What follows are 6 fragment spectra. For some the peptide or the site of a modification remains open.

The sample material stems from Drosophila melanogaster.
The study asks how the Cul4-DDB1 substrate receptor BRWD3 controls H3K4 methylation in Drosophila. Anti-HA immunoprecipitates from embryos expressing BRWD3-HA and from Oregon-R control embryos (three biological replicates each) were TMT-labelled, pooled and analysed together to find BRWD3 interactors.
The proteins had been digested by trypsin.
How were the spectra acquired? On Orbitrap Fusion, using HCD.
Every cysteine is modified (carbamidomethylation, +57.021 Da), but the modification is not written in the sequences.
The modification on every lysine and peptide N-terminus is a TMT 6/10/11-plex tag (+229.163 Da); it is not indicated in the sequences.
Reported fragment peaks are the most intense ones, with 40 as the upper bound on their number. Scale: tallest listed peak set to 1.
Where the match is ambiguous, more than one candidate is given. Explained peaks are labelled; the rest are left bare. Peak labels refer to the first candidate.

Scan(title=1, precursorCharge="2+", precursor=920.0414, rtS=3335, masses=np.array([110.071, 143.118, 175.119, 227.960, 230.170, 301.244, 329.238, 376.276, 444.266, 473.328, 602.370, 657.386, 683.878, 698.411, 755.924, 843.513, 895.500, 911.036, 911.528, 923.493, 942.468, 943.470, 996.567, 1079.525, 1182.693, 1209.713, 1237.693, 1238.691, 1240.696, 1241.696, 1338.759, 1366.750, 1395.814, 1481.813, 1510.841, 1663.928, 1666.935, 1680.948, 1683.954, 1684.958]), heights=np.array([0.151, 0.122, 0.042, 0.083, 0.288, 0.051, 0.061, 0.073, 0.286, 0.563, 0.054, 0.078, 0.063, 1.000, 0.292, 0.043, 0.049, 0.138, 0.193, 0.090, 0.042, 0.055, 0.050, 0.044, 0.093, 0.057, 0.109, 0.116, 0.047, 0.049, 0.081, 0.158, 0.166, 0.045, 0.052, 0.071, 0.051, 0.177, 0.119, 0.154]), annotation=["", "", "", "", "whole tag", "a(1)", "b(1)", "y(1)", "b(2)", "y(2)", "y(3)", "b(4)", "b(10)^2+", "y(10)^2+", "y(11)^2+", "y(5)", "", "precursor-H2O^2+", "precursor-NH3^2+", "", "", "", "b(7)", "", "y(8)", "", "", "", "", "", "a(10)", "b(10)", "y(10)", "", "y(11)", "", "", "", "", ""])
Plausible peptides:
1. VN(deam)GRPLEQIEPK [very strong, 99%]
Precursor error: +0.8 ppm
Share of listed intensity explained: 69%
Protein match: Small ribosomal subunit protein uS9 (RpS16, Q9W237)

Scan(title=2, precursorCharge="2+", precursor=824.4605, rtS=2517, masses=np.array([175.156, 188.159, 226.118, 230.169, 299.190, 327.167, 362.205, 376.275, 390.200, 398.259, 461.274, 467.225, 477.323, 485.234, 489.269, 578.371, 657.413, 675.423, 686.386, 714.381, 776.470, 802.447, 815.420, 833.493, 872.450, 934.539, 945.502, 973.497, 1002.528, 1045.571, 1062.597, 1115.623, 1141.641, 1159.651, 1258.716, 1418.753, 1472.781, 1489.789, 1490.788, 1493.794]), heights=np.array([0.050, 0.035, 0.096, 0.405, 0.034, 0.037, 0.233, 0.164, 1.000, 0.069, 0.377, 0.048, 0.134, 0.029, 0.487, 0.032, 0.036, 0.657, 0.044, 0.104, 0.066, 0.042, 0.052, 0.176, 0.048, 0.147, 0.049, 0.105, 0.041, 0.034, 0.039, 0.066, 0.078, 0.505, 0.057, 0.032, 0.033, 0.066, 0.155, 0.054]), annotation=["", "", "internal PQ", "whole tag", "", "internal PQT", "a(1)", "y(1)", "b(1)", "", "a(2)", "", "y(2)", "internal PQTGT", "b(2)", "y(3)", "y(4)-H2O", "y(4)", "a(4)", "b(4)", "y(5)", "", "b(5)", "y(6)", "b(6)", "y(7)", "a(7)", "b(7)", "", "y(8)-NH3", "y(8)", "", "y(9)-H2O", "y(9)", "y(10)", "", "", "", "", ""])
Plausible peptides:
1. CVPQTGTPTTK [very strong, 99%]
Precursor error: -0.2 ppm
Share of listed intensity explained: 88%
Protein match: Rac GTPase-activating protein 1 (tum, Q9N9Z9)

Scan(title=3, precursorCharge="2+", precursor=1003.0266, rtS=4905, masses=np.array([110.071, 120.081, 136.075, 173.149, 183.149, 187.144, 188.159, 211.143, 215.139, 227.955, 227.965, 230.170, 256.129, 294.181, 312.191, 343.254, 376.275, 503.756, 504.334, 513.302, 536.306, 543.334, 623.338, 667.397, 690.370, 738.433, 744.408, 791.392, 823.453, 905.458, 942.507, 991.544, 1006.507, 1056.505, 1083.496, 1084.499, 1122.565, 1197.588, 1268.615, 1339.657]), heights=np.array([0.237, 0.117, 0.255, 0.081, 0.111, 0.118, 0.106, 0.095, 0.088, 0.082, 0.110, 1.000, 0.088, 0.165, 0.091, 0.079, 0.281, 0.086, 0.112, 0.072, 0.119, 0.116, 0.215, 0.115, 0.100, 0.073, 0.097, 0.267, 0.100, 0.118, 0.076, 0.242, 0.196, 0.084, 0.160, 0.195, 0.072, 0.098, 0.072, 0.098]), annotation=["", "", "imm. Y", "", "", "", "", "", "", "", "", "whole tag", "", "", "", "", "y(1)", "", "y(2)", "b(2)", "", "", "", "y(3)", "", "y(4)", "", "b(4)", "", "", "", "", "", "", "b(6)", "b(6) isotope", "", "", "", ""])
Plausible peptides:
1. PWYDYELAAYQK [very strong, 99%]
Precursor error: -0.6 ppm
Share of listed intensity explained: 42%

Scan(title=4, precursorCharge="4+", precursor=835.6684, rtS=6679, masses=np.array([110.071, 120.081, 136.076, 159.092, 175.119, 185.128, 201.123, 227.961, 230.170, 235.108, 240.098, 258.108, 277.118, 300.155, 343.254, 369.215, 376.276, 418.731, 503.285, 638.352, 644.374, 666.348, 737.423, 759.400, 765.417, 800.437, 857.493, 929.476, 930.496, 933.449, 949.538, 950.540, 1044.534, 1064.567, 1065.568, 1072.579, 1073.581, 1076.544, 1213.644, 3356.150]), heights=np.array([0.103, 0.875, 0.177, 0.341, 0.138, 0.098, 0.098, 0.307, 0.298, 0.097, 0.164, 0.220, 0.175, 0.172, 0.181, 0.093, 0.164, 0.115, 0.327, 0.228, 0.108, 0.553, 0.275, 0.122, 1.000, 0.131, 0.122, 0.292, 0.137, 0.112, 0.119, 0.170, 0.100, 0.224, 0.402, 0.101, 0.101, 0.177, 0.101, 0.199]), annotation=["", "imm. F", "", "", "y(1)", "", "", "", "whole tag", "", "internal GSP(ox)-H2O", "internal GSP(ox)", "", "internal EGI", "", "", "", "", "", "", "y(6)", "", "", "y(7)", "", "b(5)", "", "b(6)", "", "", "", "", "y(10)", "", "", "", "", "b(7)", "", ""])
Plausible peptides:
1. EVENVEFVFEVMGSP(ox)GEGIDAVDLGDALR with an M+1 precursor [moderate, 65%]
2. EVENVEFVFEVM(ox)GSPGEGIDAVDLGDALR with an M+1 precursor [very weak, 25%]
Localization is not certain.

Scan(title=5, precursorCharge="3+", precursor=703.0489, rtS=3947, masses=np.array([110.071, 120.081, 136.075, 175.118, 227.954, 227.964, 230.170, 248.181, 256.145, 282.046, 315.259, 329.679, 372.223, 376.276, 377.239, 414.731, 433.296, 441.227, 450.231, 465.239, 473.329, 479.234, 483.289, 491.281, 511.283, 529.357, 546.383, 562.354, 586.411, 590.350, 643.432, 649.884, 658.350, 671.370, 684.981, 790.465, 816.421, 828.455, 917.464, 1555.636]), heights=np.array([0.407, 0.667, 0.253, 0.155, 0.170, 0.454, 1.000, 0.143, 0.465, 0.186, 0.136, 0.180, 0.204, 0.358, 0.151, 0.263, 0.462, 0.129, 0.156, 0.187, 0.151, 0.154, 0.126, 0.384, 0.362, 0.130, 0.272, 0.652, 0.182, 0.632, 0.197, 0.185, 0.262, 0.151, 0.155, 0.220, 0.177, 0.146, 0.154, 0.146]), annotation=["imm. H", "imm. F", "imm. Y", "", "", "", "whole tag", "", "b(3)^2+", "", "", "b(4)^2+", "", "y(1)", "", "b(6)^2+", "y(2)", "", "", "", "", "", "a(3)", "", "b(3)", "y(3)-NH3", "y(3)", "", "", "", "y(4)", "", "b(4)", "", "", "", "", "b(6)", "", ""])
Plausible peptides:
1. SGHFIGVEYDEPLGK with an M+1 precursor [very strong, 99%]
Share of listed intensity explained: 51%
Protein match: LD45244p (Tbcb, Q7K1S6)

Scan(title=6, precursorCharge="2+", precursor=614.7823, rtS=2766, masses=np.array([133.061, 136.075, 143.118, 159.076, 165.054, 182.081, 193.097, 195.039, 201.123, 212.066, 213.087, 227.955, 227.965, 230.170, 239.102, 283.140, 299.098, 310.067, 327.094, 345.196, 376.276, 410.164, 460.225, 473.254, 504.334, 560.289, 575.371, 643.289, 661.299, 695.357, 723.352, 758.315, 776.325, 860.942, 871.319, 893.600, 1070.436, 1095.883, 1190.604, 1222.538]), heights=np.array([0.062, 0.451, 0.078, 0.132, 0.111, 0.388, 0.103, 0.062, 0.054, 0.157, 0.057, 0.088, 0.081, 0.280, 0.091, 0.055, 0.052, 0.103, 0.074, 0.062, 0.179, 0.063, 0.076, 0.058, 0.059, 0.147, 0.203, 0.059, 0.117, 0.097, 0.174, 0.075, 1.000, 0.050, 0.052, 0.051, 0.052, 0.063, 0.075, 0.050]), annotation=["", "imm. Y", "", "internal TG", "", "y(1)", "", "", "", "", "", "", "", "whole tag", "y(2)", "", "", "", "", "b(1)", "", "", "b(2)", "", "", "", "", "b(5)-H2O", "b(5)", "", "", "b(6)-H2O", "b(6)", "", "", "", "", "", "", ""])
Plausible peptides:
1. DDGGSDITGY [very strong, 99%]
Precursor error: +3.4 ppm
Share of listed intensity explained: 52%
Protein match: Bent, isoform F (bt, D1YSG0)